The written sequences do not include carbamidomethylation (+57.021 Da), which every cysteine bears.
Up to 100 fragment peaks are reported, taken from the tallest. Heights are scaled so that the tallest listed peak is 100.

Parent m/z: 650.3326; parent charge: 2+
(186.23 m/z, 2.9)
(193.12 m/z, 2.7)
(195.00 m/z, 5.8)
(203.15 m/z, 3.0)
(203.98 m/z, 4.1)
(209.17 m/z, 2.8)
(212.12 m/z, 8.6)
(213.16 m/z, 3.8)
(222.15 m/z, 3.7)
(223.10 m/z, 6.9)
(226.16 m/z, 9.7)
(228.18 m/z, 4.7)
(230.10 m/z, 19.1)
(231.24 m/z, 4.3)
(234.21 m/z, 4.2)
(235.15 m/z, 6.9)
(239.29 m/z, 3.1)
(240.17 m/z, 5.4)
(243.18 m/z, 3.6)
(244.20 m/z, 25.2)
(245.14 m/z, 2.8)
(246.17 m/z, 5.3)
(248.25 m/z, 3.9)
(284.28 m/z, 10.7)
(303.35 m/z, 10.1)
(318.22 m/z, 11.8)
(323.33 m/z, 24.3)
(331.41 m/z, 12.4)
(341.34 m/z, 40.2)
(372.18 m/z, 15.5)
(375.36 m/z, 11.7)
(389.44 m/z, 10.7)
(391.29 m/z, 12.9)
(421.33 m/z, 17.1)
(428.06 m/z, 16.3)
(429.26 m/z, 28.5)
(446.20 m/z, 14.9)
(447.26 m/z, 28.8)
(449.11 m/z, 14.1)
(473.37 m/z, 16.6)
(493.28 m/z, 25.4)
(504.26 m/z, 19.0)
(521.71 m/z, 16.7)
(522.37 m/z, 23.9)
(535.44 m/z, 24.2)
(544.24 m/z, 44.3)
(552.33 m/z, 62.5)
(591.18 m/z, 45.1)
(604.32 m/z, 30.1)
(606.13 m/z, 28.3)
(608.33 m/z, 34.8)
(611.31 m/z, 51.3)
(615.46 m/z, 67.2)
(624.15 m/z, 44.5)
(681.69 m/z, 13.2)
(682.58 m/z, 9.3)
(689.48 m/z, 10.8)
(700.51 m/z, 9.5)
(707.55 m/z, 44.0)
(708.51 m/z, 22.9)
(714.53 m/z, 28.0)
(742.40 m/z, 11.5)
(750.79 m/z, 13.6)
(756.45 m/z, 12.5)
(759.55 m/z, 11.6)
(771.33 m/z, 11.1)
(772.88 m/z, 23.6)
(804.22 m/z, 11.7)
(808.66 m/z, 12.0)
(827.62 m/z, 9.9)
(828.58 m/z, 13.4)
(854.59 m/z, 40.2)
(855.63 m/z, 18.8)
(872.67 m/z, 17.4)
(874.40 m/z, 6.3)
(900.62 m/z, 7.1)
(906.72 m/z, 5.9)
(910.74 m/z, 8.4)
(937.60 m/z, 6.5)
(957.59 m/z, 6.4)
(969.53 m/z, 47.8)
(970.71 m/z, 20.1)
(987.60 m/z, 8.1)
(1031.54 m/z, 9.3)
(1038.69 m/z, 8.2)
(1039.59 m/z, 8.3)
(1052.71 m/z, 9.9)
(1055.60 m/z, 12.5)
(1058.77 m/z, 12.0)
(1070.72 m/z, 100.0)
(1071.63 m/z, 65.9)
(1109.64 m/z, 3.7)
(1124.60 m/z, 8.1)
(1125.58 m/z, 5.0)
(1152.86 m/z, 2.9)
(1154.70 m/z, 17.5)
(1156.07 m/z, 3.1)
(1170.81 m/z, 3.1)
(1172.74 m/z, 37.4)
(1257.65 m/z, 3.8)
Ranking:
#1 TQTDFYATKPK (99%)
Modifications: none; Formula: C59H90N14O19; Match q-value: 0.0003; Protein: Protein TALPID3 (KIAA0586, Q9BVV6); Location: 680-690; Observed mass: 1298.651 Da
Peak identities: 212.12 (b2-H2O), 226.16 (y2-H2O), 230.10 (b2), 244.20 (y2), 303.35 (a3), 331.41 (b3), 372.18 (y3), 428.06 (y7++ or b4-H2O), 429.26 (b4-NH3), 446.20 (b4), 473.37 (y4), 544.24 (y5), 689.48 (y6-H2O), 707.55 (y6), 708.51 (y6 M+1), 756.45 (b6), 827.62 (b7), 854.59 (y7), 855.63 (y7 M+1), 969.53 (y8), 970.71 (y8 M+1), 1038.69 (b9-H2O), 1039.59 (b9-NH3), 1070.72 (y9), 1071.63 (y9 M+1)

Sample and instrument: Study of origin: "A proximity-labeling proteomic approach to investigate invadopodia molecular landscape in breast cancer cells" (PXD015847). Organism(s): Homo sapiens. Sample details: strain: MDA-MB-231; material: cells; extract: avidin pulldown of biotinylated proteins. The digesting enzyme was trypsin. Which instrument? LTQ Orbitrap Velos. Low-resolution MS/MS; allow 0.5 m/z on fragment masses.